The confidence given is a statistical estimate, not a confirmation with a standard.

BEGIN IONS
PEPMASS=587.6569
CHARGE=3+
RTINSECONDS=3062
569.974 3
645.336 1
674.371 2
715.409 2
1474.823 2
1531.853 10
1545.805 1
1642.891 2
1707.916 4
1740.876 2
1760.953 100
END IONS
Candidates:
#1 TQGKIEELFKDLSPR (very likely)
PTMs: none; Molecular formula: C78H129N21O25; Monoisotopic mass: 1759.9468 Da; Observed mass: 1759.949 Da; Order taken from the database: T1-Q2, K4-F9, K10-D11, L12-R15
Identified fragments:
715.409,y6
1474.823,y12
1531.853,y13
645.336,b11++
1642.891,y14-NH3
1760.953,precursor

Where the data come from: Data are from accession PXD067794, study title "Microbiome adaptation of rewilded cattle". Organism: Bos taurus. Conditions of this sample: material: feces; setting: rewilded free-ranging herd, forest and coastal foraging; extract: microbial cell protein, in-gel tryptic digest. Proteins were digested with trypsin. The instrument in this experiment was timsTOF Pro.